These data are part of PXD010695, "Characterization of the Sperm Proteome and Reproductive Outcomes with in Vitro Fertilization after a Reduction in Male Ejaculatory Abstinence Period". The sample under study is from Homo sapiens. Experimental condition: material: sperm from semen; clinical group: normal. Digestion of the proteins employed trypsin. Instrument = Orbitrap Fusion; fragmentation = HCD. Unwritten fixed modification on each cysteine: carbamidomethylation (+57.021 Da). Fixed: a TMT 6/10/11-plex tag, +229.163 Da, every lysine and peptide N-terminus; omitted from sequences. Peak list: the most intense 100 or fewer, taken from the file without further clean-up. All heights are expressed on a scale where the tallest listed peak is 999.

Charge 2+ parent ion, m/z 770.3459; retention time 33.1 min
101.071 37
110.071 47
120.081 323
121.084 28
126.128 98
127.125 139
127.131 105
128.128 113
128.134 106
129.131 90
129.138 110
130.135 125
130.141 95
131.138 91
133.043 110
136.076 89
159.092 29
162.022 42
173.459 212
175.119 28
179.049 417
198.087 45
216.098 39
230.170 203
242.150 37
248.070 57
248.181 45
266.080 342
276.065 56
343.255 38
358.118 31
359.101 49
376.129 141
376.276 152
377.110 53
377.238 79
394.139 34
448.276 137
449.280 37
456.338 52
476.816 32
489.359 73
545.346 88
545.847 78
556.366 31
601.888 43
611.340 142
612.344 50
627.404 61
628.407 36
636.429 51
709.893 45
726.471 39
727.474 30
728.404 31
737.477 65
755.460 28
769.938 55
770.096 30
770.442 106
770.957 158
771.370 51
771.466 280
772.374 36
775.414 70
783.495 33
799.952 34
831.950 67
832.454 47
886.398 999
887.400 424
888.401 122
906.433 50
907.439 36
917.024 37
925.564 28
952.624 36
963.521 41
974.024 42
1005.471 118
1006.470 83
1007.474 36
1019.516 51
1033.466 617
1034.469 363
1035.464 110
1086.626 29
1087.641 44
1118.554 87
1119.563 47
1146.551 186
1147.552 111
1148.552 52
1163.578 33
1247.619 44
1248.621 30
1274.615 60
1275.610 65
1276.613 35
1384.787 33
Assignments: [(179.05, "y(1)"), (266.08, "y(2)"), (394.14, "y(3)"), (377.24, "b(1)"), (448.28, "b(2)"), (611.34, "b(3)"), (886.40, "b(5)"), (1033.47, "b(6)"), (1146.55, "b(7)"), (1274.62, "b(8)"), (248.07, "y(2)-H2O"), (376.13, "y(3)-H2O"), (377.11, "y(3)-NH3"), (1005.47, "a(6)"), (1118.55, "a(7)"), (198.09, "internal-QS-H2O"), (216.10, "internal-QS"), (242.15, "internal-IQ"), (276.07, "internal-CD"), (101.07, "Imm-Q"), (120.08, "Imm-F"), (133.04, "Imm-C(cam)"), (136.08, "Imm-Y"), (230.17, "cleaved tag"), (126.13, "tag reporter"), (127.13, "tag reporter"), (127.13, "tag reporter"), (128.13, "tag reporter"), (128.13, "tag reporter"), (129.13, "tag reporter"), (129.14, "tag reporter"), (130.14, "tag reporter"), (130.14, "tag reporter"), (131.14, "tag reporter"), (121.08, "Imm-F+i"), (449.28, "b(2)+i"), (612.34, "b(3)+i"), (887.40, "b(5)+i"), (888.40, "b(5)+2i"), (1006.47, "a(6)+i"), (1007.47, "a(6)+2i"), (1034.47, "b(6)+i"), (1035.46, "b(6)+2i"), (1119.56, "a(7)+i"), (1147.55, "b(7)+i"), (1148.55, "b(7)+2i"), (1275.61, "b(8)+i"), (1276.61, "b(8)+2i")]
Sequences that fit:
  FAYCDFIQSC - 0.99
Monoisotopic mass: 1538.6737 Da | Protein: EF-hand calcium-binding domain-containing protein 6 (EFCAB6, Q5THR3) | Protein positions: 1379-1388 | Neutral mass: 1538.677 Da | Specificity: one end was not made by the enzyme